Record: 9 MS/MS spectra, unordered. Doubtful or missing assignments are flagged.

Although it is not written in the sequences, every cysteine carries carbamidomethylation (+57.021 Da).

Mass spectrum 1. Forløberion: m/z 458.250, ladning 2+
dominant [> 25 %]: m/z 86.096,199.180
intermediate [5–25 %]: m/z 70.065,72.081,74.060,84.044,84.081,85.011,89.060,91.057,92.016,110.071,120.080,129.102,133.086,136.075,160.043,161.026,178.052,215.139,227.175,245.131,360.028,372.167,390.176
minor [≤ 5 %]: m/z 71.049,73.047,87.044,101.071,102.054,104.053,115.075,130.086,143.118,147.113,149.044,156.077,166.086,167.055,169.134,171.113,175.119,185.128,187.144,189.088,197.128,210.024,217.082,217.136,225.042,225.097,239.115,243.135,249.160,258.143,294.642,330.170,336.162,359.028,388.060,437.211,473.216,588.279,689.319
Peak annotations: nothing assigned
Putative peptide: unassigned
Observed mass: 914.485 Da

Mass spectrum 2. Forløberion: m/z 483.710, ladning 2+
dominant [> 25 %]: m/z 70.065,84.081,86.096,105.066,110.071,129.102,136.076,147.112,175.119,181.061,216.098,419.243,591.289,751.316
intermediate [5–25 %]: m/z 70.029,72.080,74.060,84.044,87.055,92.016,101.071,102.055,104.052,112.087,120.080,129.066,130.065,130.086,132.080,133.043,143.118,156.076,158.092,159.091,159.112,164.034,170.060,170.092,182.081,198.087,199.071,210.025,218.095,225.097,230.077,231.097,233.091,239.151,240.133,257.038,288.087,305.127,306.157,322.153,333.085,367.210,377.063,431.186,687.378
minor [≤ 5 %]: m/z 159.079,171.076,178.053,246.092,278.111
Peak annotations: 216.10 -> b2, 86.10 -> immonium L/I, 419.24 -> y3, 751.32 -> y6, 175.12 -> y1, 591.29 -> y5, 133.04 -> immonium C(cam), 333.09 -> int CGD, 101.07 -> immonium Q, 84.04 -> immonium Q-17, 104.05 -> immonium M, 306.16 -> y2, 198.09 -> b2-18, 199.07 -> b2-17, 431.19 -> y7-18(2+), 112.09 -> immonium R-17, 158.09 -> y1-17
Putative peptide: SQCGDLMR
Posterior probability: 0.98
Lower-ranked matches: -
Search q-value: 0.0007
Protein's organism: Mus musculus
Observed mass: 965.405 Da

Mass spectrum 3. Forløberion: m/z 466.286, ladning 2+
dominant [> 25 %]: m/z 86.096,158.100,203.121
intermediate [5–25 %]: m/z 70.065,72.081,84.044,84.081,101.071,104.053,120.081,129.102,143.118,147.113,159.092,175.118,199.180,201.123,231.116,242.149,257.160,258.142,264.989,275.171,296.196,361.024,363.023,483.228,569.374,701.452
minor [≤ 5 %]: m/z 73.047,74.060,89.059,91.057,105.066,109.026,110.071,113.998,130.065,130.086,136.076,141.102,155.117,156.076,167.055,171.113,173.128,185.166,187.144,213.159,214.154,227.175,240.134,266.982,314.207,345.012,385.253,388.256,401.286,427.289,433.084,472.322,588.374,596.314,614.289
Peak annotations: 86.10 -> immonium L/I, 203.12 -> a2, 104.05 -> immonium M, 72.08 -> immonium V, 199.18 -> int LI-28, 231.12 -> b2, 258.14 -> y2-17, 296.20 -> int LSL-18, 129.10 -> y1-18, 101.07 -> immonium Q, 257.16 -> y2-18, 147.11 -> y1, 701.45 -> y6, 275.17 -> y2, 242.15 -> int IQ, 84.08 -> immonium K-17, 201.12 -> int LS, 84.04 -> immonium Q-17, 588.37 -> y5, 314.21 -> int LSL, 130.09 -> y1-17, 227.18 -> int LI, 173.13 -> int LS-28, 388.26 -> y3, 185.17 -> int VL-28, 427.29 -> int LSLI, 213.16 -> int VL, 214.15 -> int IQ-28
Putative peptide: MVLSLIQK
Posterior probability: 0.70
Lower-ranked matches: -
Observed mass: 930.557 Da

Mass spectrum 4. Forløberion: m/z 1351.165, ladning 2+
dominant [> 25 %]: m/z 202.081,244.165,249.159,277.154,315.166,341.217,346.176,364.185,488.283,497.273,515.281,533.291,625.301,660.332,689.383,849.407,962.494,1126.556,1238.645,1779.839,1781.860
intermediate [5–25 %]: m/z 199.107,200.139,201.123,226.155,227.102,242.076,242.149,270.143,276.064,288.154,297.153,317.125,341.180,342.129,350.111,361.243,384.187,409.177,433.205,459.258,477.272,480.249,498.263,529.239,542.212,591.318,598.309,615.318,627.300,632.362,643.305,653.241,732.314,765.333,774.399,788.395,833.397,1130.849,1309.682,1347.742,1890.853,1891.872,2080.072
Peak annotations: 1779.84 -> y16, 849.41 -> y8, 346.18 -> b3-18, 533.29 -> y5, 277.15 -> b2, 962.49 -> y9, 364.19 -> b3, 315.17 -> int ISN, 249.16 -> a2, 689.38 -> y7, 202.08 -> int SN, 515.28 -> y5-18, 1238.65 -> y11, 660.33 -> b6-18, 1891.87 -> y17-17, 342.13 -> int PED, 227.10 -> int Q(+0.98)P, 201.12 -> int LS, 459.26 -> b4-18, 361.24 -> y3, 270.14 -> int SIS-18, 317.13 -> int CGV, 297.15 -> int ISN-18, 1309.68 -> y12, 477.27 -> b4, 774.40 -> b7-17, 833.40 -> y15-17(2+), 199.11 -> int Q(+0.98)P-28, 632.36 -> y6, 1890.85 -> y17-18, 288.15 -> int SIS
Putative peptide: YLSISNIQ(+0.98)PEDEAIYICGVGDTIK as its M+2 isotope
Posterior probability: 0.40
Lower-ranked matches: YLSISNIQPEDEAIYICGVGDTIK as its M+3 isotope, 0.40; YLSISN(+0.98)IQPEDEAIYICGVGDTIK as its M+2 isotope, 0.10
The extra dalton could be deamidation or an isotope peak.
Protein's organism: Mus musculus
Observed mass: 2700.315 Da (M+2 peak)

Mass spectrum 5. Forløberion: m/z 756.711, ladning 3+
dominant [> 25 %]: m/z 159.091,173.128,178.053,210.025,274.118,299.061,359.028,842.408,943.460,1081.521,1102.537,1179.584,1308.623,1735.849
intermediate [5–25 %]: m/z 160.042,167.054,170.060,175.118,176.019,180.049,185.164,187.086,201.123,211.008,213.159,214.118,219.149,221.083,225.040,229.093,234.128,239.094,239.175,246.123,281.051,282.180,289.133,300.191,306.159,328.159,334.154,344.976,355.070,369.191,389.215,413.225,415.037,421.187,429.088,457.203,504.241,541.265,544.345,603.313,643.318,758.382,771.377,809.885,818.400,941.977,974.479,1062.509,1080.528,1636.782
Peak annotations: 159.09 -> immonium W, 943.46 -> y8, 842.41 -> y7, 1308.62 -> y11, 1179.58 -> y10, 173.13 -> a2, 1080.53 -> y9, 201.12 -> b2, 369.19 -> b3-18, 175.12 -> y1, 328.16 -> int VNN, 643.32 -> y5, 457.20 -> int NNVE, 1062.51 -> y9-18, 771.38 -> y6, 413.23 -> y3, 818.40 -> y14(2+), 809.89 -> y14-17(2+), 421.19 -> int SWF
Putative peptide: ISWFVNNVEVHTAQTQ(+0.98)THR
Posterior probability: 0.95
Lower-ranked matches: -
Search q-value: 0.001
Observed mass: 2267.111 Da

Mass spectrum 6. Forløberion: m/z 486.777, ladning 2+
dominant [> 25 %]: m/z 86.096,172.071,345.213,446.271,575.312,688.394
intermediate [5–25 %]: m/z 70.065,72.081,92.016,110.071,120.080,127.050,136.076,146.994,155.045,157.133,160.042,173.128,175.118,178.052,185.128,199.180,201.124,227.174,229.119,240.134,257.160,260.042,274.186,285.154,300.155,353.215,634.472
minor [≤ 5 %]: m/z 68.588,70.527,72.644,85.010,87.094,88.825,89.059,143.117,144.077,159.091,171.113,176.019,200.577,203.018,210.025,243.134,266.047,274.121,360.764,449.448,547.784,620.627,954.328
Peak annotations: 86.10 -> immonium L/I, 172.07 -> b2, 575.31 -> y5, 446.27 -> y4, 688.39 -> y6, 285.15 -> b3, 199.18 -> int LL-28, 175.12 -> y1, 155.05 -> b2-17, 300.16 -> int LEG, 257.16 -> a3, 227.17 -> int LL, 143.12 -> int GL-28, 144.08 -> a2, 171.11 -> int GL, 243.13 -> int LE
Putative peptide: GNLLEGLTR
Posterior probability: 0.99
Lower-ranked matches: -
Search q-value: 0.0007
Protein's organism: Mus musculus
Observed mass: 971.539 Da

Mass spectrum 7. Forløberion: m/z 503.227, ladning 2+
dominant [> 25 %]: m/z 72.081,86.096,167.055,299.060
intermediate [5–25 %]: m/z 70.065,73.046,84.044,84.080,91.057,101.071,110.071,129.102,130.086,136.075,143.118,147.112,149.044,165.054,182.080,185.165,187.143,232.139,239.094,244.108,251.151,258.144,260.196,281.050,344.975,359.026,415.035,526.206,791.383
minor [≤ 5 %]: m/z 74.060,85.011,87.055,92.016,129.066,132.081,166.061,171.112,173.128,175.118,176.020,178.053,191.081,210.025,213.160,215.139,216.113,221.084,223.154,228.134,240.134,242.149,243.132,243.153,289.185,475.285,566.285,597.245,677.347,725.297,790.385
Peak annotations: 86.10 -> immonium L/I, 72.08 -> immonium V, 136.08 -> immonium Y, 110.07 -> immonium H, 84.04 -> immonium Q-17, 182.08 -> y1, 101.07 -> immonium Q, 251.15 -> b2, 526.21 -> b4, 223.15 -> a2, 725.30 -> b6, 597.25 -> b5
Putative peptide: HIDCAQVY
Posterior probability: 0.65
Lower-ranked matches: -
Observed mass: 1004.439 Da

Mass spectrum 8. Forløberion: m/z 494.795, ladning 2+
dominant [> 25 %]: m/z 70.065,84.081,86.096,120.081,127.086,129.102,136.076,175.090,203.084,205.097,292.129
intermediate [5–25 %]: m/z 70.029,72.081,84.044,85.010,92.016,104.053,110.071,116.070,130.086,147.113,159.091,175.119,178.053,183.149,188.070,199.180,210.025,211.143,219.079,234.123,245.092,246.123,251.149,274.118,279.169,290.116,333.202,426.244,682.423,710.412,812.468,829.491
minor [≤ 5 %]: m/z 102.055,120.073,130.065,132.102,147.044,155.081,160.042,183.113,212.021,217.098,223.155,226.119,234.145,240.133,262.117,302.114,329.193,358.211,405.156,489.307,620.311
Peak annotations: nothing assigned
Putative peptide: no confident match
Observed mass: 987.575 Da

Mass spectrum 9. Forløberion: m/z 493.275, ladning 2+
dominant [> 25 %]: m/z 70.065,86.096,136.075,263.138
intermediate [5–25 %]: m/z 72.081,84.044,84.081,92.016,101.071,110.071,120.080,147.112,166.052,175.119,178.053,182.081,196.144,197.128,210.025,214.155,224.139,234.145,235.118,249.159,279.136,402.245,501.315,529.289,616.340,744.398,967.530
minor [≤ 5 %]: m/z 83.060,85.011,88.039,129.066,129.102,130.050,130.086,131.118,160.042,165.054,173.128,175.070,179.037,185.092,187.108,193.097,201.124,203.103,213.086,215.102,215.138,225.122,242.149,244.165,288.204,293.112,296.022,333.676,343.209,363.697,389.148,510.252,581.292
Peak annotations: 86.10 -> immonium L/I, 175.12 -> y1, 101.07 -> a1, 84.04 -> immonium Q-17, 616.34 -> y5, 72.08 -> immonium V, 402.25 -> y3, 744.40 -> y6, 224.14 -> b2-18, 501.32 -> y4, 214.16 -> a2, 225.12 -> b2-17, 363.70 -> y6-18(2+), 242.15 -> b2, 88.04 -> immonium D, 288.20 -> y2
Putative peptide: QLQDVNLR
Posterior probability: 0.90
Lower-ranked matches: -
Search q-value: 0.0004
Protein's organism: Mus musculus
Observed mass: 984.535 Da

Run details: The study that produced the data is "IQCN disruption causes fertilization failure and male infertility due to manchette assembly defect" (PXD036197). Origin (species): Mus musculus. Proteolytic enzyme: trypsin. The experiment used Q Exactive HF as its mass spectrometer. Fragments with a clear isotope pattern were recalculated as singly charged ions.